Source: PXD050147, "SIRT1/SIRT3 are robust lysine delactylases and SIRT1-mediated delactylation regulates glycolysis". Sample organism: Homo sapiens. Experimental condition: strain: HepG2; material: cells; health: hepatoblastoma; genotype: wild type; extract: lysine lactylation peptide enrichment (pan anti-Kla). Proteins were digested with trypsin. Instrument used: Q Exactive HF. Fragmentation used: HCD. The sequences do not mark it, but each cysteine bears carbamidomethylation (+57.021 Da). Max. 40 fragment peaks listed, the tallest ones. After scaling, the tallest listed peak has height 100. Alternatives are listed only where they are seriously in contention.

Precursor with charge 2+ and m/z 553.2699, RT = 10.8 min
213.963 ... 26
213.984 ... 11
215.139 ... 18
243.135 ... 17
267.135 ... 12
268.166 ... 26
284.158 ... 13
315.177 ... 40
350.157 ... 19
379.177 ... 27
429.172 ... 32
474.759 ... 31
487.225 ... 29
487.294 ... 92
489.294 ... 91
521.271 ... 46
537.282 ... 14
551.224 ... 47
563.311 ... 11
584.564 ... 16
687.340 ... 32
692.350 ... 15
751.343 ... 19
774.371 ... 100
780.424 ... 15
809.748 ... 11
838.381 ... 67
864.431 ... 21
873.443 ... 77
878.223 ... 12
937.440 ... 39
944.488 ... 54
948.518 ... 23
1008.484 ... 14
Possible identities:
1. PAVSK[+72.0211]GDGM[+15.9949]R (0.90)
Modifications: lactylation on K5 and oxidation on M9
Molecular formula: C44H76N14O17S
Calculated monoisotopic mass: 1104.5234 Da
Precursor error: +1.7 ppm
Matched intensity: 55%
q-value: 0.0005
Explained peaks: 774.37 = y7-CH4SO+ | 873.44 = y8-CH4SO+ | 838.38 = y7+ | 944.49 = y9-CH4SO+ | 551.22 = y5+ | 521.27 = precursor-CH4SO++ | 315.18 = y3-CH4SO+ | 937.44 = y8+ | 687.34 = y6-CH4SO+ | 487.23 = y5-CH4SO+ | 379.18 = y3+ | 268.17 = b3+ | 751.34 = y6+ | 1008.48 = y9+